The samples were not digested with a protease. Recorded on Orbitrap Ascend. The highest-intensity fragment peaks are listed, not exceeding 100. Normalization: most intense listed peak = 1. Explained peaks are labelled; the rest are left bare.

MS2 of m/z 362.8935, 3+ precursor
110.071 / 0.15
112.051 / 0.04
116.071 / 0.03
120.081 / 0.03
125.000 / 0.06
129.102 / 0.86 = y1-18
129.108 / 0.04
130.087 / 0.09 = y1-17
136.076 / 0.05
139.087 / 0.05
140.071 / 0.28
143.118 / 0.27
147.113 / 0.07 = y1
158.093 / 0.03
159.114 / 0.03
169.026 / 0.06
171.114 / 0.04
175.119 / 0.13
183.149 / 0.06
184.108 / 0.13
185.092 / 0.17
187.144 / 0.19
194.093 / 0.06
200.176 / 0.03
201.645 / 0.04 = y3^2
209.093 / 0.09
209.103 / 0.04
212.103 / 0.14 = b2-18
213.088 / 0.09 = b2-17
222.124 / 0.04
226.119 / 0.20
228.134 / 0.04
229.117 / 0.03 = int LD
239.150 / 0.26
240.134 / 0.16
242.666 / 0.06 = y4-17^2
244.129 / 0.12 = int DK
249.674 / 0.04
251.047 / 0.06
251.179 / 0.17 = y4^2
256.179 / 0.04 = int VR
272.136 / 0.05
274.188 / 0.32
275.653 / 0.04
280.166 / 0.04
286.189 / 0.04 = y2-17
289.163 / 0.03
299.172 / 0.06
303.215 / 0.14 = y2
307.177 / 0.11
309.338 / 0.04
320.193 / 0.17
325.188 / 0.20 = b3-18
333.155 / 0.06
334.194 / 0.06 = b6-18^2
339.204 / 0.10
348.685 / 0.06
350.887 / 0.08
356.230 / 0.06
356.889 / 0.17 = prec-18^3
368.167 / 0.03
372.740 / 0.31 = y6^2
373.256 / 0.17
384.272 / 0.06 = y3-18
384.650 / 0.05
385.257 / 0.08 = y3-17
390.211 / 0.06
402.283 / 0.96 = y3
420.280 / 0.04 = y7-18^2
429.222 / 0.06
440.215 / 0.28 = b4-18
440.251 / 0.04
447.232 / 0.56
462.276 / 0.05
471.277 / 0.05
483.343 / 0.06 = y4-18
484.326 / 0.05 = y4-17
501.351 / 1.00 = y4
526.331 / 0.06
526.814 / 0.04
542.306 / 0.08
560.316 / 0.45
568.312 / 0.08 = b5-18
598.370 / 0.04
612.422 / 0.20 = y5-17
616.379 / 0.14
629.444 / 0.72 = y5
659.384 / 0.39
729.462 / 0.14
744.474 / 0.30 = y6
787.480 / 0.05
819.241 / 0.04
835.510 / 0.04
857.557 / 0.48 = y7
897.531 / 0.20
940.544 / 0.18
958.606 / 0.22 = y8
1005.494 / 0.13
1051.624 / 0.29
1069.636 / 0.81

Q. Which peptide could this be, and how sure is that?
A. QTLDKVVRK (confidence 99%)

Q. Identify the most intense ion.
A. That's y4 at m/z 501.351, in other words the last 4 residues (VVRK), charge 1+.

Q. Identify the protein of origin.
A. Phosphorylase b kinase regulatory subunit beta (PHKB, Q93100), residues 315 to 323.

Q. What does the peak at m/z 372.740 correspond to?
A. At m/z 372.740 the ion is y6^2, which denotes the last 6 residues (DKVVRK), charge 2+.

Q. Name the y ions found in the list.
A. y1, y2, y3, y4, y5, y6, y7 and y8.